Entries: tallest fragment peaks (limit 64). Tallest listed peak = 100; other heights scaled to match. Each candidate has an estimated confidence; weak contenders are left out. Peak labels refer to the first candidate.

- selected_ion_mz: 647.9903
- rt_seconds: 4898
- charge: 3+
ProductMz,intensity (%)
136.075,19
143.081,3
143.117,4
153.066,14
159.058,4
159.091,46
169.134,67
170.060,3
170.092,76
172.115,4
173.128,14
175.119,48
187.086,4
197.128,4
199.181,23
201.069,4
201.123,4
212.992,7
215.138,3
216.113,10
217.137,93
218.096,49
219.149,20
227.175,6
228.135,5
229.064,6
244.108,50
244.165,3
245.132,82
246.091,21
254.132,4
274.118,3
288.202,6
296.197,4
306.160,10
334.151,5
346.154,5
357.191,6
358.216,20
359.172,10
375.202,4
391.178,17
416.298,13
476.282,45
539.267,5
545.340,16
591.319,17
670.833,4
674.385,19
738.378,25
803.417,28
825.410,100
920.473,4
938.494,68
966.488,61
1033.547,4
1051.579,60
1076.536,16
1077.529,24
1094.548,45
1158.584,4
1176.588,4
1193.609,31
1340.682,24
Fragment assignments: Y immonium at 136.075, W immonium at 159.091, y1 at 175.119, a2 at 218.096, b2-NH3 at 229.064, b2 at 246.091, y2 at 288.202, internal IGW at 357.191, b3 at 359.172, internal FVQ at 375.202, internal GWF at 391.178, y3 at 416.298, y8-NH3++ at 539.267, y4 at 545.340, y5 at 674.385, y6 at 803.417, y7 at 966.488, y8-H2O at 1076.536, y8-NH3 at 1077.529, y8 at 1094.548, y9-NH3 at 1176.588, y9 at 1193.609, y10 at 1340.682
Match: NMIGWFVQYEEEKLR
Estimated confidence: 99%
Competing matches: n/a
PTMs: none
Molecular formula: C89H132N22O25S
Mass error: +1.9 ppm
Matched intensity: 37%
Neutral mass: 1940.949 Da
Order not fixed by the main ion series: N1-M2, G4-W5
Likely interfering peptide: LMLLSFDSTLR, 2+, precursor 648.36. Ions: b2 at 245.132, b3 at 358.216, y4 at 476.282, y6 at 738.378, y7 at 825.410, y8 at 938.494, y9 at 1051.579

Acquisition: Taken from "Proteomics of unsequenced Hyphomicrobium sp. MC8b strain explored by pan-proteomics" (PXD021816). The sample under study is from Hyphomicrobium sp. MC8b. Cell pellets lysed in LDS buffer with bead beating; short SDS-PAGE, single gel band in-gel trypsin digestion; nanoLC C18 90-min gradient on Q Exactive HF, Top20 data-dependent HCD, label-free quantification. Recorded for this sample: strain: MC8b; material: cells; medium: mineral minimal medium; time: exponential phase; genome: PRJEB40967. Proteins were digested with trypsin. Acquisition was done on Q Exactive HF.